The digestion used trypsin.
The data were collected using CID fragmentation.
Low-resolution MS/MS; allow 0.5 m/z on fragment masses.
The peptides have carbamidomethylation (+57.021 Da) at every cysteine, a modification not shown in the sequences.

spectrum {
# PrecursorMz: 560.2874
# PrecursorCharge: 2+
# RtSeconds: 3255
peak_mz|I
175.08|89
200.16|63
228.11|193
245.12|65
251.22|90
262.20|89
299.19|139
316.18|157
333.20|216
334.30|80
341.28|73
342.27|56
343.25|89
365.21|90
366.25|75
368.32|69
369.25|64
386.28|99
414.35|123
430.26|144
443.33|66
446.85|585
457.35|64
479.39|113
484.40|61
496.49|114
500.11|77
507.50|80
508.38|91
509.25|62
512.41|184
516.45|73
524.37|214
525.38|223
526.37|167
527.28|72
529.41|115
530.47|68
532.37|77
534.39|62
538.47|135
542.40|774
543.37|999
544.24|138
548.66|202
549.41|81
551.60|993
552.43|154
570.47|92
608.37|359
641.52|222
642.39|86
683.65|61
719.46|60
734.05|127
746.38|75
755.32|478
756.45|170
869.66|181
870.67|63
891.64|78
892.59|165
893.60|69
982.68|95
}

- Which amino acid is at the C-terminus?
  Arginine, R.

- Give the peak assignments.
  414.35 = y3 +QTR[Label:13C(6)15N(4)]; 608.37 = y5 +GH; 755.32 = y6 +F; 892.59 = y7 +H; 446.85 = y7++; 496.49 = y8++ +V; 228.11 = b3 +AGV; 365.21 = b4 +H; 512.41 = b5 +F; 534.39 = y4-NH3; 200.16 = a3; 484.40 = a5; 551.60 = precursor-H2O++; 756.45 = y6 isotope; 893.60 = y7 isotope

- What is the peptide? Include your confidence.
  AGVHFGHQTR[Label:13C(6)15N(4)] [0.99]

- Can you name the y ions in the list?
  y3, y5, y6, y7 and y8.

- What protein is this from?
  Small ribosomal subunit protein uS2 (rpsB, A6QGF6), residues 12 to 21.